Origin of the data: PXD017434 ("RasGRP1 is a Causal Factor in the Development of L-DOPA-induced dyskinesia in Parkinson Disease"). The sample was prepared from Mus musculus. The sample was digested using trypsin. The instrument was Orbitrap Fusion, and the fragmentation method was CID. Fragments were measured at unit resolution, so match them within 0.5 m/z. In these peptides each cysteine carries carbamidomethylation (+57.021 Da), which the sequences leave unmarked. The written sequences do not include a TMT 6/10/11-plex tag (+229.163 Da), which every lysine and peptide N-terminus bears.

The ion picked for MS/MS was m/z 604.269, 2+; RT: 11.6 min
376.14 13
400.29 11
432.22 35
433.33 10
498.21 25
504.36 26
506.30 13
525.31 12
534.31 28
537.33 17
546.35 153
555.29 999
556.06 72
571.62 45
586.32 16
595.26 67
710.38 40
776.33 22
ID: SDYDRS(+79.97)R
Assignment confidence: 99%
Calculated mass: 1206.5233 Da
Backbone bonds with an ion: 2 of 6
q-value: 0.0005
Protein's organism: Mus musculus
Neutral mass: 1206.523 Da
Ion assignments: 400.29 y3-H3PO4 | 432.22 b2 | 433.33 b2 iso1 | 498.21 y3 | 555.29 prec-H3PO4++ | 710.38 b4 | 776.33 y5